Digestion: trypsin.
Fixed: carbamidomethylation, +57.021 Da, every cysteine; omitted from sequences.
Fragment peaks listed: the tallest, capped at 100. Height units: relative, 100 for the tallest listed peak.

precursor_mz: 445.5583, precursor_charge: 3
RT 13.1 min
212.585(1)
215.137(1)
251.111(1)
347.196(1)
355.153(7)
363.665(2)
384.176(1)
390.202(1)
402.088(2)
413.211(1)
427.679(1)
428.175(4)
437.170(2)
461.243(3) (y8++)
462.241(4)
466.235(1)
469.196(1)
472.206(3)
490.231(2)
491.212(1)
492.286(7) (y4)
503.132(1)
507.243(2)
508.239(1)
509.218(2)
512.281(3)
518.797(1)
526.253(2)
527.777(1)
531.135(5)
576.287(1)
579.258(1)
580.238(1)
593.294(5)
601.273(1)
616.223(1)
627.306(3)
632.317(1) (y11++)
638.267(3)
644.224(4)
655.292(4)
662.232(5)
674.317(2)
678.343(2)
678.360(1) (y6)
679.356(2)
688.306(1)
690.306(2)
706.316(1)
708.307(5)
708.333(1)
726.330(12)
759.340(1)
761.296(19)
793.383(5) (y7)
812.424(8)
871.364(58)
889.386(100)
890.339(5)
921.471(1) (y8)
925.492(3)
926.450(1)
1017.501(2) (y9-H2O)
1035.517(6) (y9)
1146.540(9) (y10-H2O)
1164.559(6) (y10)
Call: AVENKDGEGFLR (90%)
Molecular formula: C57H91N17O20
Error: -7.2 ppm
Bonds covered: 7 of 11
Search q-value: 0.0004
Residues the ladder does not order: G7-E8, G9-R12
Looks chimeric with: FMEIGKDVHEK (3+), giving y3 413.211, y4 512.281, y5 627.306, y7 812.424